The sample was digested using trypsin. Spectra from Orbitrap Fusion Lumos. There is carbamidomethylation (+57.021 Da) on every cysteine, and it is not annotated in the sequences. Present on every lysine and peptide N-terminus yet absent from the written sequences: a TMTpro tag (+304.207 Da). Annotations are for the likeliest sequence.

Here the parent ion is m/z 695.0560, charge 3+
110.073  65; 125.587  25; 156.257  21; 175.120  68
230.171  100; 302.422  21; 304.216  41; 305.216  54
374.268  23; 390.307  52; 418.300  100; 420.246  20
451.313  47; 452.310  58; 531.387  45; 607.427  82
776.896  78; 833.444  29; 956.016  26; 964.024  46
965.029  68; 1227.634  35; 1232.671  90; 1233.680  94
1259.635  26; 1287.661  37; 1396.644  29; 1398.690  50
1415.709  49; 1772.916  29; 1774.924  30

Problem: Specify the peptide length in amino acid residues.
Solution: The peptide has 13 residues.

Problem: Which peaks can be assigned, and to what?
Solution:
m/z 175.12: y1
m/z 607.43: y2
m/z 304.22: y2++
m/z 1287.66: y8
m/z 1415.71: y10
m/z 776.90: y11++
m/z 833.44: y12++
m/z 418.30: b1
m/z 531.39: b2
m/z 1232.67: b9
m/z 1398.69: y10-NH3
m/z 390.31: a1
m/z 110.07: imm H
m/z 305.22: intact tag
m/z 1233.68: b9 13C

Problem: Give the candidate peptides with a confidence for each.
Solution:
1. IIHGAGYSEEDKR: 0.99